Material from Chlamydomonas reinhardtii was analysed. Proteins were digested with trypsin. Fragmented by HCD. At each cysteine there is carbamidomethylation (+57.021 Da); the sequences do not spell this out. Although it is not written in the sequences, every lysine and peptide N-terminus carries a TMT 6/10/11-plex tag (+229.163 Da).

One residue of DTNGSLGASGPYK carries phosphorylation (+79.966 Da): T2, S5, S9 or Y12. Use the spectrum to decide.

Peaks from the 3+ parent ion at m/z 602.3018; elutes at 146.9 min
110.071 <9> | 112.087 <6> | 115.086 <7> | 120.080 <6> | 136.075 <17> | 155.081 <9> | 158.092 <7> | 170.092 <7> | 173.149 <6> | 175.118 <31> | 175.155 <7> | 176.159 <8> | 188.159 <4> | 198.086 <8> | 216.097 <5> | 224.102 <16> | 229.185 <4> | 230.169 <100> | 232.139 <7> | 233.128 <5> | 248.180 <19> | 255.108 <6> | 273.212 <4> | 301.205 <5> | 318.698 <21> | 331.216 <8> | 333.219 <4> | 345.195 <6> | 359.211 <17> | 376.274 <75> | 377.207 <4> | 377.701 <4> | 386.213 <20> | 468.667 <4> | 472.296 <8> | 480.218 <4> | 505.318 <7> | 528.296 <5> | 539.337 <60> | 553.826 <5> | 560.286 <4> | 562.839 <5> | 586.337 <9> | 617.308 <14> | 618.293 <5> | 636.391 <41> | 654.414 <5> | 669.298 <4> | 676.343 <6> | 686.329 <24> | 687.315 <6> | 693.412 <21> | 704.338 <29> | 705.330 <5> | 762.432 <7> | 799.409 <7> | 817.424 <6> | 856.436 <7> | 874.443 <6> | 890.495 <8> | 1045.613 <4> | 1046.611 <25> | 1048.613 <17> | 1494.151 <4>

When tested against y3++ at 318.698, y2 at 539.337 and y3 at 636.391, the placement at S9 holds and the placement at Y12 does not. S9, not S5, is consistent with b5 at 704.338, b6 at 817.424 and b7 at 874.443. The ions b4 at 617.308, b5 at 704.338 and b6 at 817.424 fit S9 and not T2. The site is S9, and the peptide is written DTNGSLGAS[Phospho]GPYK.

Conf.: 99%
Identified fragments: 376.274 [y1], 539.337 [y2], 636.391 [y3], 318.698 [y3++], 693.412 [y4], 345.195 [b1], 560.286 [b3], 617.308 [b4], 704.338 [b5], 817.424 [b6], 874.443 [b7], 762.432 [y5-H3PO4], 890.495 [y7-H3PO4], 686.329 [b5-H2O], 687.315 [b5-NH3], 799.409 [b6-H2O], 856.436 [b7-H2O], 676.343 [a5], 155.081 [int. GP], 198.086 [int. TN-H2O], 216.097 [int. TN], 136.075 [imm(Y)], 230.169 [intact tag]